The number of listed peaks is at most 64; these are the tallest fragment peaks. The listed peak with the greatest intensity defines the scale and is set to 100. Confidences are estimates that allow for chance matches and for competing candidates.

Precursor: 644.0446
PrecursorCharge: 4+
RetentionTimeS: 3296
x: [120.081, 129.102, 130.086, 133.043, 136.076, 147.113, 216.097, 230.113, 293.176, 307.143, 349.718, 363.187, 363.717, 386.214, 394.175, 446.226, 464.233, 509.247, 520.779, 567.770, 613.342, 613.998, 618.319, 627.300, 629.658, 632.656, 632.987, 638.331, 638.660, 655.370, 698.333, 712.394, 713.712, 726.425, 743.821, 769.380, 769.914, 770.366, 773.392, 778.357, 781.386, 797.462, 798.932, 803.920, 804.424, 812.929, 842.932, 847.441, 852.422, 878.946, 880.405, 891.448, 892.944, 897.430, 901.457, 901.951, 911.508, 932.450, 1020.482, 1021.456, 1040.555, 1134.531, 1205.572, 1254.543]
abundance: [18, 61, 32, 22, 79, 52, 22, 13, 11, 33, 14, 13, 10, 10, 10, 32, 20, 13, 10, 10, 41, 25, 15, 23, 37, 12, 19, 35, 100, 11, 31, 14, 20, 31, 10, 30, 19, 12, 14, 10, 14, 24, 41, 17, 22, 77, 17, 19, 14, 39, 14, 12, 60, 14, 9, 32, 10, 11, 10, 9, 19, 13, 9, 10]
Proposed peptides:
* TNSSVRTC(cam)NFSYSATQAAYTTDK (90%)
Mods: carbamidomethylation on C8; Chemical formula: C107H165N31O41S; Monoisotopic mass: 2572.1500 Da; Explained intensity: 32%; From protein: Eukaryotic translation initiation factor 3 subunit I (LOC113494477, A0A7E5VK21); Location: 92-114; Protein's organism: Trichoplusia ni
Fragment matches: y1 (147.113), y3 (363.187), y4 (464.233), y5 (627.300), y6 (698.333), y7 (769.380), y8 (897.430), b2 (216.097), b11 (1254.543), y1-H2O (129.102), y1-NH3 (130.086), y4-H2O (446.226), y8-NH3 (880.405), b13-H2O 2+ (743.821), imm F (120.081), imm C(cam) (133.043), imm Y (136.076)

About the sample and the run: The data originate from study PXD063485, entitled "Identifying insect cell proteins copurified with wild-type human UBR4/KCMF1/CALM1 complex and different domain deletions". The sample analysed here came from Trichoplusia ni. Human UBR4/KCMF1/CALM1 E4 ubiquitin ligase complexes (wild type and deletions of the KCMF1 ZZ-DZB domain, the UBR4 BS2 domain or the UBR4 UBL domain) were purified from insect cells. LC-MS identified insect proteins that copurify with the complexes, looking for proteins lost on domain deletion. Digests with three proteases were used to map the native N-termini of the copurified proteins. Each run is a combined search result covering several complex variants. The sample: strain: High Five cells; material: purified recombinant human UBR4/KCMF1/CALM1 complex with copurified insect proteins; extract: HisTrap affinity and size-exclusion purification. The digesting enzyme was trypsin. MS instrument: Orbitrap Exploris 480 | fragmentation: HCD.